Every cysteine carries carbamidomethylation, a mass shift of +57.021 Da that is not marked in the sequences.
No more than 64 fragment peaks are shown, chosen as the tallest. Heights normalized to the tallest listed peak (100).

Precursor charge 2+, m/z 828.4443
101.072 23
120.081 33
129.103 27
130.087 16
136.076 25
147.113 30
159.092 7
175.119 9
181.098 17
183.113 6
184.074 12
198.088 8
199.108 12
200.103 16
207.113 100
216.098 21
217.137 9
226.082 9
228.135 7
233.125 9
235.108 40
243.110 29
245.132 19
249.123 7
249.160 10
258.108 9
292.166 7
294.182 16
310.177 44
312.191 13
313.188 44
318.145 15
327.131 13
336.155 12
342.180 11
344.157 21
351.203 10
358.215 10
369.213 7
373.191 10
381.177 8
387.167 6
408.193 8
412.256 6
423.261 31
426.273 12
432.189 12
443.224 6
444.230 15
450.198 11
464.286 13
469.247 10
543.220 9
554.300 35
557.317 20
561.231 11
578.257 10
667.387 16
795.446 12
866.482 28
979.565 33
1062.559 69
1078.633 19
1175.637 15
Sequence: SFTNQVLAQIMLYK
Chance of being right: 99%
Elemental formula: C76H122N18O21S; Monoisotopic mass: 1654.8753 Da; Matched intensity: 73%; Backbone bonds with an ion: 12 of 13; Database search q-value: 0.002; Source protein: Adenosylhomocysteinase (cys-18, V5INR2); Position in protein: 364-377; Protein's organism: Neurospora crassa; Measured neutral mass: 1654.874 Da; Residues the ladder does not order: S1-F2
Annotated peaks: Imm-Q = 101.072, Imm-F = 120.081, y1-H2O = 129.103, y1-NH3 = 130.087, Imm-Y = 136.076, y1 = 147.113, int. TN-H2O = 198.088, int. AQ = 200.103, a2 = 207.113, int. TN = 216.098, int. IM-CO = 217.137, int. QV = 228.135, b2 = 235.108, int. NQ = 243.110, int. IM = 245.132, int. FT = 249.123, y2-H2O = 292.166, y2 = 310.177, int. LAQ = 313.188, b3-H2O = 318.145, b3 = 336.155, int. NQV = 342.180, int. TNQ = 344.157, int. IML = 358.215, int. QIM = 373.191, int. MLY = 408.193, int. QVLA = 412.256, y3 = 423.261, int. LAQI = 426.273, b4-H2O = 432.189, int. TNQV = 443.224, int. AQIM = 444.230, b4 = 450.198, y4 = 554.300, b5-NH3 = 561.231, b5 = 578.257, y5 = 667.387, y6 = 795.446, y7 = 866.482, y8 = 979.565, y9 = 1078.633

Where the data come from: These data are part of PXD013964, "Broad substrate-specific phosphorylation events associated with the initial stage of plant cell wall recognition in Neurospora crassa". The material is from Neurospora crassa. Sample conditions: strain: FGSC 2489; genotype: wild type; medium: Vogel's salts, pre-grown on 2% sucrose; treatment: D-galacturonic acid + L-rhamnose; dose: 1 mM each; time: 2 minute. The digest was prepared with trypsin. Instrument = Q Exactive.